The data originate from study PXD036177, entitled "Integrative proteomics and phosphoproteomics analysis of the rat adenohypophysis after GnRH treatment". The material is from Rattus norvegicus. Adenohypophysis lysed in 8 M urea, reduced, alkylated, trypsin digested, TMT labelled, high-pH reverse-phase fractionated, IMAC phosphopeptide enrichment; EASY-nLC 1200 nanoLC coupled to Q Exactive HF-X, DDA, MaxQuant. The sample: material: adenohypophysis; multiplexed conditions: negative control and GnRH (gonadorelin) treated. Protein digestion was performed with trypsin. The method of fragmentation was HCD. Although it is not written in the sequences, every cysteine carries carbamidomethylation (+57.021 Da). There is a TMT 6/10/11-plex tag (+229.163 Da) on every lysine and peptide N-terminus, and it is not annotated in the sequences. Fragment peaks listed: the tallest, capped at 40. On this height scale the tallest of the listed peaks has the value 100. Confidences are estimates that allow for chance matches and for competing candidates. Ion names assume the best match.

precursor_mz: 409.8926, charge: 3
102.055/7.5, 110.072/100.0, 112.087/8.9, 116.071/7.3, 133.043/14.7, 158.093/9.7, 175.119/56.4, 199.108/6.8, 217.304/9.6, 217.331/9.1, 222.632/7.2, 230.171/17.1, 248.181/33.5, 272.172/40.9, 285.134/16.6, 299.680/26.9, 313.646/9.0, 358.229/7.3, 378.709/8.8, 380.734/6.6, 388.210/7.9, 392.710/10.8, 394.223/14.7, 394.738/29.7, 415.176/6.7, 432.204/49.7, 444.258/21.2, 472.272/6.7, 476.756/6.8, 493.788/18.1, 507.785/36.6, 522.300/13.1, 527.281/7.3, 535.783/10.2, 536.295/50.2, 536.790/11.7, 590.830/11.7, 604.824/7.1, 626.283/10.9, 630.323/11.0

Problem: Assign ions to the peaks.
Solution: y1 +R = 175.119, y4 +PAT = 444.258, y4^2 = 222.632, y6 +GQ[Deamidated] = 630.323, b3^2 +RPD = 299.680, b5^2 +GQ[Deamidated] = 392.710, b7^2 +PA = 476.756, b8^2 +T = 527.281, y1-NH3 = 158.093, immonium R-NH3 = 112.087, cleaved tag = 230.171

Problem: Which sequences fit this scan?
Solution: RPDGQ[Deamidated]PATR (confidence 0.85)

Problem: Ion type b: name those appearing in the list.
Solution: b3, b5, b7 and b8.

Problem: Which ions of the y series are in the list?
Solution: y1, y4 and y6.